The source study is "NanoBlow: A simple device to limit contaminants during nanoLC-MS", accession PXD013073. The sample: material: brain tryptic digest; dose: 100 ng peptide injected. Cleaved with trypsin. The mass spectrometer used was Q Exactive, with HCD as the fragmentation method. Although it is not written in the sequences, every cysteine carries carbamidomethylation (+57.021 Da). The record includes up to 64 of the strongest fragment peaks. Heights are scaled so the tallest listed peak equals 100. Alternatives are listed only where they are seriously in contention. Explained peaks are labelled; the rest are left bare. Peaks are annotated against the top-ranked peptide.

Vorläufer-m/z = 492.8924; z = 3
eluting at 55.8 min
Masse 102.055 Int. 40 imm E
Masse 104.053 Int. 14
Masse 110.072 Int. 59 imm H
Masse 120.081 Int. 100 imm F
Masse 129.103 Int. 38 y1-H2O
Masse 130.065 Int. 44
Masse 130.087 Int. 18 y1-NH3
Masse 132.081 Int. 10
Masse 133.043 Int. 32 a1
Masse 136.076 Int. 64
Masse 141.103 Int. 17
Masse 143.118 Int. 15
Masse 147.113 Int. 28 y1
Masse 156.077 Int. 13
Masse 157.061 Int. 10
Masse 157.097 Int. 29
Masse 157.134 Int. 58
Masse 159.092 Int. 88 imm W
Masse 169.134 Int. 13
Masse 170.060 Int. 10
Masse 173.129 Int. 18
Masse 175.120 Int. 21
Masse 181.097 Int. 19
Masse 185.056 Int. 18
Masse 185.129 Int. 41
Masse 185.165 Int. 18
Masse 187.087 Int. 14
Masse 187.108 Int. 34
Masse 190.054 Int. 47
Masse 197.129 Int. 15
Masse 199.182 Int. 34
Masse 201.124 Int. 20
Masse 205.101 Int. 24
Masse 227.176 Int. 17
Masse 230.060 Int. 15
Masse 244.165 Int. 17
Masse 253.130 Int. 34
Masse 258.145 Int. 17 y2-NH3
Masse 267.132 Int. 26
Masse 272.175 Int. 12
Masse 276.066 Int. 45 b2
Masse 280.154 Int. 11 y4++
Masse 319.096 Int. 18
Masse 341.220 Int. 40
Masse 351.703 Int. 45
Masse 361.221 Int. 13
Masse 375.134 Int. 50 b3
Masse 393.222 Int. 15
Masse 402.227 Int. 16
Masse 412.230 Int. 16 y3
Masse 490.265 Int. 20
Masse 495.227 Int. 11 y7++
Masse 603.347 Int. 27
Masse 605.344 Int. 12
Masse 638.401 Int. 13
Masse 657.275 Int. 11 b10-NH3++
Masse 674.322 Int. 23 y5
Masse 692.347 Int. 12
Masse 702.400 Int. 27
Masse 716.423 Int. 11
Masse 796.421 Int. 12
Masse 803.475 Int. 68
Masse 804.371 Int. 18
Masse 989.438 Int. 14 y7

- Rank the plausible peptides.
  CDVLWEDFHQK (very high)

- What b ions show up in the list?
  b2 and b3.